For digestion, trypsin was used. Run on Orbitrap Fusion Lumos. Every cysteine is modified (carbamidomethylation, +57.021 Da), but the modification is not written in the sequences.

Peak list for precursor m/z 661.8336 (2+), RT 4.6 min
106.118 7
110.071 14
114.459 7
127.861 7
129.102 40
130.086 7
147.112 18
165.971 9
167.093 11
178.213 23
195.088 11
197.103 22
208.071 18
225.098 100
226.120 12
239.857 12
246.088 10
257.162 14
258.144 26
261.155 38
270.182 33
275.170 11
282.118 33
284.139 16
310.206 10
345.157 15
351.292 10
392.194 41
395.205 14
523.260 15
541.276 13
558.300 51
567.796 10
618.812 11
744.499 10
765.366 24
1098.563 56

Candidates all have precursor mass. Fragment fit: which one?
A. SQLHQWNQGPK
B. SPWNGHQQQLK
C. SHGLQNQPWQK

C, SHGLQNQPWQK. Series b and y, matched ions: 1 for A, 1 for B and 9 for C.

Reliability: very strong
Assigned peaks: 110.071 (immonium H), 129.102 (y1-H2O+), 130.086 (y1-NH3+), 147.112 (y1+), 167.093 (int HG-CO), 195.088 (int HG), 197.103 (a2+), 225.098 (b2+), 226.120 (int QP), 258.144 (y2-NH3+), 275.170 (y2+), 282.118 (b3+), 284.139 (int PW), 392.194 (y6-NH3++), 395.205 (b4+), 523.260 (b5+), 541.276 (y4-NH3+), 558.300 (y4+), 765.366 (b7+), 1098.563 (y9+)